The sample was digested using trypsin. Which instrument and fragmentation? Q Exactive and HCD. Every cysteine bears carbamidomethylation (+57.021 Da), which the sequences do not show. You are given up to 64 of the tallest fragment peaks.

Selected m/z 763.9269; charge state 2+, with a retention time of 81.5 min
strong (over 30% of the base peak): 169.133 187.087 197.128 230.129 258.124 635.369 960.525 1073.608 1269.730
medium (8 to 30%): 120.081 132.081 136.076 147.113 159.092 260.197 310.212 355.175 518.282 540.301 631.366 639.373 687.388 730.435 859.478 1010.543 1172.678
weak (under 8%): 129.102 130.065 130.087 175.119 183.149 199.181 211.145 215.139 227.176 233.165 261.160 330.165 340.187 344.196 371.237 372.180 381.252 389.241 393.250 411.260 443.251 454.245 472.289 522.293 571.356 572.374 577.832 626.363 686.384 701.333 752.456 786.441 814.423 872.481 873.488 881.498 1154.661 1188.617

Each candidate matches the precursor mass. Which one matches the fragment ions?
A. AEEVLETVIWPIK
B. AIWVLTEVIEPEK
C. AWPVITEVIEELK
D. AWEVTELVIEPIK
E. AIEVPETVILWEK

(C)
Totals of matched b and y ions: 2 for A, 2 for B, 15 for C, 5 for D and 1 for E.

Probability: 99%
Annotated peaks: 129.102 = y1-H2O, 130.087 = y1-NH3, 147.113 = y1, 159.092 = imm(W), 169.133 = internal PV-CO, 197.128 = internal PV, 215.139 = internal IT, 230.129 = a2, 258.124 = b2, 260.197 = y2, 310.212 = internal PVI, 330.165 = internal TEV, 355.175 = b3, 372.180 = internal IEE, 389.241 = y3, 411.260 = internal PVIT, 443.251 = internal VITE, 454.245 = b4, 518.282 = y4, 540.301 = internal PVITE, 577.832 = y10-H2O 2+, 626.363 = y11-H2O 2+, 631.366 = y5, 635.369 = y11 2+, 639.373 = internal PVITEV, 730.435 = y6, 859.478 = y7, 960.525 = y8, 1073.608 = y9, 1154.661 = y10-H2O, 1172.678 = y10, 1269.730 = y11
Apparently also in the isolation window: IFTIANVPIEWESVDVTPVR (3+), giving 175.119 = y1, 261.160 = b2, 371.237 = y3, 472.289 = y4, 571.356 = y5, 686.384 = y6, 872.481 = y8